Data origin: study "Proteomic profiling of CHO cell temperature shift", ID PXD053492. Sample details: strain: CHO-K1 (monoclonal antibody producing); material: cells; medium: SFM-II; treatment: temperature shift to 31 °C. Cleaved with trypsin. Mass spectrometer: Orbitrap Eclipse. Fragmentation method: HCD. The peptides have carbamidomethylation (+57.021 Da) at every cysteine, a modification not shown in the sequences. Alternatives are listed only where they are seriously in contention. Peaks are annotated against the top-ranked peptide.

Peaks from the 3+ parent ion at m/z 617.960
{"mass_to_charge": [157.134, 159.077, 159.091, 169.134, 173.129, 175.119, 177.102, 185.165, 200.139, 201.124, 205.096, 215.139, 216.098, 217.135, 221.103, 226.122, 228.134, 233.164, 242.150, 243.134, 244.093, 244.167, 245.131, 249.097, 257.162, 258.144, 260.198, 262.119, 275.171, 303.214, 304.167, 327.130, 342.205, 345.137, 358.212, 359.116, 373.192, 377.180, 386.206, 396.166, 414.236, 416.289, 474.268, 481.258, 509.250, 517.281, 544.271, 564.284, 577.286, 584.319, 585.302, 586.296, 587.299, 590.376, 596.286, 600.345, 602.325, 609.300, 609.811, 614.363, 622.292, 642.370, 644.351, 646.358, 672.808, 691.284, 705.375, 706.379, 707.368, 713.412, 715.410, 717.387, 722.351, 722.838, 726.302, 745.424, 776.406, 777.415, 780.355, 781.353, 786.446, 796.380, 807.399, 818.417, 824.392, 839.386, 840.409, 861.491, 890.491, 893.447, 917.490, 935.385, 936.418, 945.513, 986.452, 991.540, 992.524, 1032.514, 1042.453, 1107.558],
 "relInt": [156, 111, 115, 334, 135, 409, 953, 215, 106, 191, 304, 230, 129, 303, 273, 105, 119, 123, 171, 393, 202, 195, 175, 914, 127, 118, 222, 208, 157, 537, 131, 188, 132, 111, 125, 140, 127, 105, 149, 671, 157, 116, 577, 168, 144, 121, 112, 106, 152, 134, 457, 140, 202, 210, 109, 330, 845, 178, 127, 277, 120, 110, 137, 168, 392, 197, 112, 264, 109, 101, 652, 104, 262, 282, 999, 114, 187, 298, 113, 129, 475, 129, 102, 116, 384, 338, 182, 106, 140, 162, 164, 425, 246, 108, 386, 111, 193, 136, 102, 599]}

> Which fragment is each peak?
602.325 (y5), 715.410 (y6), 474.268 (y4), 786.446 (y7), 585.302 (y5-NH3), 935.385 (b8), 217.135 (a2), 245.131 (b2), 917.490 (y8), 275.171 (y2), 577.286 (b5), 386.206 (y3-NH3), 1032.514 (y9), 257.162 (y2-H2O), 373.192 (b3), 358.212 (y6++), 258.144 (y2-NH3)

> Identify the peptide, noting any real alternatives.
#1 LMQGFNEDMAIQAQQK, confident

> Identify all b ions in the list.
b2, b3, b5 and b8.

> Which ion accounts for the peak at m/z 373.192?
For m/z 373.192, the assignment is b3: the first 3 residues (LMQ), charge 1+.

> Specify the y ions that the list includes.
y2, y4, y5, y6, y7, y8 and y9.